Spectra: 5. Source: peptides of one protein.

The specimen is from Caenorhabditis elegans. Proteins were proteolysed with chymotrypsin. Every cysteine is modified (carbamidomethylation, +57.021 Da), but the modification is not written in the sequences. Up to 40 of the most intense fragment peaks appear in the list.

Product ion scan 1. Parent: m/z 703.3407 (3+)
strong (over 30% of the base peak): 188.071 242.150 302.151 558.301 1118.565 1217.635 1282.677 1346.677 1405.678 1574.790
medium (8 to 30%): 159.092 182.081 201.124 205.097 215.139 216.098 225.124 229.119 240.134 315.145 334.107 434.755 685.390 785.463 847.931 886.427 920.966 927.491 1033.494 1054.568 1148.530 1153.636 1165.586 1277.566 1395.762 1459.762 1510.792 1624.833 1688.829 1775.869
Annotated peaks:
  205.097 y1
  558.301 b5
  785.463 b7
  1118.565 b10
  1217.635 b11
  1346.677 b12
  1459.762 b13
  1574.790 b14
  1688.829 b15
  1775.869 b16
  315.145 y2-H2O
  1054.568 b10-CH4SO
  1153.636 b11-CH4SO
  1282.677 b12-CH4SO
  1395.762 b13-CH4SO
  1510.792 b14-CH4SO
  1624.833 b15-CH4SO
  334.107 internal-M[Oxidation]GE
  159.092 immonium W
Potential peptides: {"RSKADKVM[Oxidation]GEVELDNSQW": "firm"}

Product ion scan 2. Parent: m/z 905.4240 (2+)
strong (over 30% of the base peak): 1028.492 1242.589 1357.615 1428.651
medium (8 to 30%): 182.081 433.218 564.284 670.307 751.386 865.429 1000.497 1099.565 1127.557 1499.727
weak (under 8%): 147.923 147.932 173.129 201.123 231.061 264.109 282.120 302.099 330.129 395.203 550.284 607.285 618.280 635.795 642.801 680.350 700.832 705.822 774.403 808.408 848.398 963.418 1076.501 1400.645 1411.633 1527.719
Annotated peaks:
  182.081 y1
  282.120 b3
  395.203 b4
  680.350 b6
  751.386 b7
  808.408 b8
  865.429 b9
  433.218 b9 2+
  1028.492 b10
  1127.557 b11
  564.284 b11 2+
  1242.589 b12
  1357.615 b13
  1428.651 b14
  1527.719 b15
  264.109 b3-H2O
  848.398 b9-NH3
  670.307 b13-H2O 2+
  1411.633 b14-NH3
  705.822 b14-H2O 2+
  1000.497 a10
  1099.565 a11
  1499.727 a15
  173.129 internal-VT-CO
  201.123 internal-VT
  231.061 internal-DD
  302.099 internal-DDA
  330.129 internal-VDD
Potential peptides: {"SGHLREAGGYVDDAVTY": "firm"}

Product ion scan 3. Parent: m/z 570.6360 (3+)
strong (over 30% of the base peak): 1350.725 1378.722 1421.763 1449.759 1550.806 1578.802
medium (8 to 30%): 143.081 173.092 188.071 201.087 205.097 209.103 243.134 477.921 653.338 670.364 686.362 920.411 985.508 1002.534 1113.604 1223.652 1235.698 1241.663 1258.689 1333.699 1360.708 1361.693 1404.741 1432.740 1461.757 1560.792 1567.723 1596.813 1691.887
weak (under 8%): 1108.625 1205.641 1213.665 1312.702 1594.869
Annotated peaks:
  1594.869 y13
  670.364 b5
  985.508 b8
  1113.604 b9
  1241.663 b10
  1378.722 b11
  1449.759 b12
  1578.802 b13
  243.134 y2-H2O
  653.338 b5-NH3
  1223.652 b10-H2O
  1360.708 b11-H2O
  1361.693 b11-NH3
  1432.740 b12-NH3
  1560.792 b13-H2O
  1213.665 a10
  1350.725 a11
  1421.763 a12
  1550.806 a13
  173.092 internal-AE-CO
  201.087 internal-AE
  209.103 internal-HA
Potential peptides: {"DRRLEVSEKQHAEL": "firm"}

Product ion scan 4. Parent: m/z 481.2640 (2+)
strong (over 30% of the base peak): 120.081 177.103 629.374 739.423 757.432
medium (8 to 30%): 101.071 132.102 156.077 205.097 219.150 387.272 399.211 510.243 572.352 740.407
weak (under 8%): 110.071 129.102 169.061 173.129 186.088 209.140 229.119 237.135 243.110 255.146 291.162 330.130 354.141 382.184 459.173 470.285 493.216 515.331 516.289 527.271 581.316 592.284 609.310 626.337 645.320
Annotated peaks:
  132.102 y1
  387.272 y3
  515.331 y4
  572.352 y5
  629.374 y6
  757.432 y7
  205.097 b2
  740.407 y7-NH3
  177.103 a2
  186.088 internal-QG
  243.110 internal-QGG
  399.211 internal-GGQR
  101.071 immonium Q
  120.081 immonium F
Potential peptides: {"GFQGGQRVL": "firm"}

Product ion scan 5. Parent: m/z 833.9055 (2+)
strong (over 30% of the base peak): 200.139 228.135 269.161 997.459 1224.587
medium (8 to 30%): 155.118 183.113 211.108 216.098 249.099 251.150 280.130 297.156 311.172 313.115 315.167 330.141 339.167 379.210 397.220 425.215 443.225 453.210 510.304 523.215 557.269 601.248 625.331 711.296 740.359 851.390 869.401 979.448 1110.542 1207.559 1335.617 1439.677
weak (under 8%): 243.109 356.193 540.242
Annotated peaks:
  269.161 y2
  397.220 y3
  510.304 y4
  625.331 y5
  740.359 y6
  869.401 y7
  997.459 y8
  1110.542 y9
  1224.587 y10
  1439.677 y12
  228.135 b2
  315.167 b3
  443.225 b4
  557.269 b5
  251.150 y2-H2O
  379.210 y3-H2O
  851.390 y7-H2O
  979.448 y8-H2O
  1207.559 y10-NH3
  1335.617 y11-NH3
  211.108 b2-NH3
  297.156 b3-H2O
  425.215 b4-H2O
  540.242 b5-NH3
  200.139 a2
  216.098 internal-SQ
  243.109 internal-QN
  330.141 internal-SQN
  356.193 internal-QNI
Potential peptides: {"NLSQNIQEDDLQHL": "firm"}

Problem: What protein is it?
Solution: GB1/RHD3-type G domain-containing protein (atln-1, Q9BMU4).

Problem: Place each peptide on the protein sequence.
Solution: RSKADKVMGEVELDNSQW (94-111), NLSQNIQEDDLQHL (188-201), GFQGGQRVL (239-247), DRRLEVSEKQHAEL (248-261), SGHLREAGGYVDDAVTY (508-524).

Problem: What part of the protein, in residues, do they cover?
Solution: They account for 72 of the protein's 573 residues (13%).